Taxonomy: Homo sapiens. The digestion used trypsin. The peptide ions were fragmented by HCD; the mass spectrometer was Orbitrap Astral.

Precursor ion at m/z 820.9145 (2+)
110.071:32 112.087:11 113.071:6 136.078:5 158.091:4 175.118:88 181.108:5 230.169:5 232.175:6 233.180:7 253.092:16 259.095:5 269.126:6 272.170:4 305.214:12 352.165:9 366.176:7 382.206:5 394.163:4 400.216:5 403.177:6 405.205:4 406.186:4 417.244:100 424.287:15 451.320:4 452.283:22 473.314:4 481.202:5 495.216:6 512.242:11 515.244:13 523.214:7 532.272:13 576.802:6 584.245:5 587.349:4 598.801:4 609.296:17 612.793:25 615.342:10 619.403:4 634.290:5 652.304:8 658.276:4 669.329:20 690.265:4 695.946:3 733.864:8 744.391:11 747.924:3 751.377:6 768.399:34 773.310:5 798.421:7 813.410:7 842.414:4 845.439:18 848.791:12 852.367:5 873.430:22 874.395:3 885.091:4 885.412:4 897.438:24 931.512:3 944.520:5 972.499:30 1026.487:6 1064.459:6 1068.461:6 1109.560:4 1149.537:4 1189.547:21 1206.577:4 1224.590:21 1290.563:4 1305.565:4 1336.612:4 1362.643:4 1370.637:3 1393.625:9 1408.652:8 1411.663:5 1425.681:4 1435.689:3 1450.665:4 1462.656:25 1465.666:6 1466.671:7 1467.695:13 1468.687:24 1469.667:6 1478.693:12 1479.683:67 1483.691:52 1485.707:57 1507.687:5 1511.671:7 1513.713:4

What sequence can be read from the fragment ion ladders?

The uncharged mass of the precursor at m/z 820.9145 (2+) is 1639.814 Da.

For the y series, read from the C-terminus and start from water plus a proton (19.018):
y1 175.118: +156.100 = R
y3 417.244: +242.126 = a gap that fits E + L/I (order open)
y4 532.272: +115.028 = D
y5 669.329: +137.057 = H
y6 768.399: +99.070 = V
y7 897.438: +129.039 = E
y8 1026.487: +129.049 = E
y9 1189.547: +163.060 = Y
From: last y ion; to: whole peptide (MH+); difference: 451.27 = F with the terminal +304.21

Here is the b series, read from the N-terminus and starting from a proton (1.007):
b1 452.283: +451.276 = F with the terminal +304.21
b2 615.342: +163.059 = Y
b3 744.391: +129.049 = E
b4 873.430: +129.039 = E
b5 972.499: +99.069 = V
b6 1109.560: +137.061 = H
b7 1224.590: +115.030 = D
MH+ minus water minus the last b ion: 398.22 = a gap, left open

Together the steps give (tmtpro)-FYEEVHD(242.126 Da)R, with each open stretch written as its mass.

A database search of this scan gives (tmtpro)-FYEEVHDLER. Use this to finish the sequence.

Gap 242.126 -> LE (242.127)
The peptide's calculated mass is 1639.817 Da.

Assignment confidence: almost certain, 99%
Fragment assignments:
110.071	imm. H
112.087	imm. R-NH3
136.078	imm. Y
158.091	y(1)-NH3
175.118	y(1)
253.092	int. HD
305.214	cleaved tag
366.176	int. EVH
400.216	y(3)-NH3
417.244	y(3)
424.287	a(1)
452.283	b(1)
481.202	int. EVHD
495.216	int. EEVH
515.244	y(4)-NH3
532.272	y(4)
587.349	a(2)
612.793	b(7)^2
615.342	b(2)
652.304	y(5)-NH3
669.329	y(5)
733.864	b(9)^2
744.391	b(3)
751.377	y(6)-NH3
768.399	y(6)
845.439	a(4)
873.430	b(4)
897.438	y(7)
972.499	b(5)
1026.487	y(8)
1109.560	b(6)
1189.547	y(9)
1206.577	b(7)-H2O
1224.590	b(7)